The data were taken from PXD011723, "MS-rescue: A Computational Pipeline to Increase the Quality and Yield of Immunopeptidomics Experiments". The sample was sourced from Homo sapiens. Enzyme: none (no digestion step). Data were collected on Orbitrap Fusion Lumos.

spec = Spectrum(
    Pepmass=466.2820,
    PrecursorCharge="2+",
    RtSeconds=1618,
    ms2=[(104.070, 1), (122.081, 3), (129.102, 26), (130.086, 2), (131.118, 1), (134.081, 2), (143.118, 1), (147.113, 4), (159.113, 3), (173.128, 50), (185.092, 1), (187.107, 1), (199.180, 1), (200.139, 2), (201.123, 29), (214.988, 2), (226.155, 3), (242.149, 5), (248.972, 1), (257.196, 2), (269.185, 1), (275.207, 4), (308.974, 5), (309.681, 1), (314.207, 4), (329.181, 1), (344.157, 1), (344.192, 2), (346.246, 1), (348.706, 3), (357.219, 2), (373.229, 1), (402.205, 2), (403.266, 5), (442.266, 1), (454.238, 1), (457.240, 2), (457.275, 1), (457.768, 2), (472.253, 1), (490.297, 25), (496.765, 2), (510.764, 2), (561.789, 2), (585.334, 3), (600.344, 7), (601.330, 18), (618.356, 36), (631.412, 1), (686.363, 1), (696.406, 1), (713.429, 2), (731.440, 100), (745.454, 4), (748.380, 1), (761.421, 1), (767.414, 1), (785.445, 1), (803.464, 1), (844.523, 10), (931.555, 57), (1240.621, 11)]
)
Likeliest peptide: SLLQSGAKK
Confidence: secure
Formula: C40H74N12O13
Calculated monoisotopic mass: 930.5498 Da
Error: -0.4 ppm
Backbone bonds with an ion: 8 of 8
Source protein: Myb-binding protein 1A (MYBBP1A, Q9BQG0)
Observed mass: 930.549 Da
Stretches of unproven order: none
Peak identities:
731.440 y7
931.555 parent
173.128 a2
618.356 y6
201.123 b2
129.102 y1-H2O
490.297 y5
601.330 y6-NH3
844.523 y8
600.344 y6-H2O
242.149 int. LQ
403.266 y4
147.113 y1
275.207 y2
314.207 b3
200.139 int. AK
344.192 int. SGAK
457.768 parent-NH3++
357.219 y7-H2O++
130.086 y1-NH3
257.196 y2-H2O
713.429 y7-H2O
329.181 int. LQS
344.157 int. QSGA
457.275 parent-H2O++
785.445 b8
309.681 y6++
442.266 b4
346.246 y3